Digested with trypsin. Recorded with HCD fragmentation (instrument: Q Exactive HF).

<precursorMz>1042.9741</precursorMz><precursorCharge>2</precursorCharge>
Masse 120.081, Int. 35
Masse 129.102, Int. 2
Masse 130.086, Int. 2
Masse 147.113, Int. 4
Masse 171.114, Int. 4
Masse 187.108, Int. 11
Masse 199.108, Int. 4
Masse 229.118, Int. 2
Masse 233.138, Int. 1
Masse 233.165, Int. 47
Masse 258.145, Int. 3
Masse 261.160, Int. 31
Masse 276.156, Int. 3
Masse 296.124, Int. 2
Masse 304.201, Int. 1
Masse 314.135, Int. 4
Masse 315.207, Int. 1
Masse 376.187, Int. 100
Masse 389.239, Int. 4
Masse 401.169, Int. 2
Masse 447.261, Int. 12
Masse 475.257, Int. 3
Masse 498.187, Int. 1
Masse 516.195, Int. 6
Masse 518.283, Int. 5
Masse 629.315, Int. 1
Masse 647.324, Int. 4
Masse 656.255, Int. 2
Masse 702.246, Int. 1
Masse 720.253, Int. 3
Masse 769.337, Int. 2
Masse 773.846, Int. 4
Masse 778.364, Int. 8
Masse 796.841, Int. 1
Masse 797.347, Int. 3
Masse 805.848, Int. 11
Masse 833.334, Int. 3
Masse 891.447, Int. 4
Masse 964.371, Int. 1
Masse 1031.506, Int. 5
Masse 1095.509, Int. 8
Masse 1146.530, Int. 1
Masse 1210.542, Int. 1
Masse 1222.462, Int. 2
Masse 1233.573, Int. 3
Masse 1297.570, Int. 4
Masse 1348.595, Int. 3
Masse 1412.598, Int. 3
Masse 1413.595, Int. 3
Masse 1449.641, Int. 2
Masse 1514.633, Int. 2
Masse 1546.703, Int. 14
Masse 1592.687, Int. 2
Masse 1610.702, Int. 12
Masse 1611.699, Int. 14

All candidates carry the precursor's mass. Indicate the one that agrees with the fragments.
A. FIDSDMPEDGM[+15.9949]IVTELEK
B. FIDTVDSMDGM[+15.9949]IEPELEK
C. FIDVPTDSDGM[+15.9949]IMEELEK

Answer: C (FIDVPTDSDGM[+15.9949]IMEELEK). Number of matched b and y ions: 6 for A, 7 for B and 16 for C.

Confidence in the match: 99%
Identified fragments:
mz,ion
376.187,b3+
233.165,a2+
120.081,Imm-F
261.160,b2+
1611.699,y14+ iso1
1546.703,y14-CH4SO+
447.261,a4+
1610.702,y14+
805.848,y14++
778.364,y6+
1095.509,y9+
516.195,internal-PTDSD
1031.506,y9-CH4SO+
518.283,y4+
891.447,y7+
647.324,y5+
314.135,internal-PTD
1297.570,y11+
199.108,internal-PT
773.846,y14-CH4SO++
389.239,y3+
171.114,internal-PT-CO
147.113,y1+
1413.595,y12+ iso1
1233.573,y11-CH4SO+
1412.598,y12+
258.145,y2-H2O+
276.156,y2+
475.257,b4+
797.347,y14-NH3++
1348.595,y12-CH4SO+
229.118,internal-ID
1449.641,y13-CH4SO+
296.124,internal-PTD-H2O
130.086,y1-NH3+
1592.687,y14-H2O+
401.169,internal-PTDS
129.102,y1-H2O+
629.315,y5-H2O+
796.841,y14-H2O++
1210.542,y10+
1146.530,y10-CH4SO+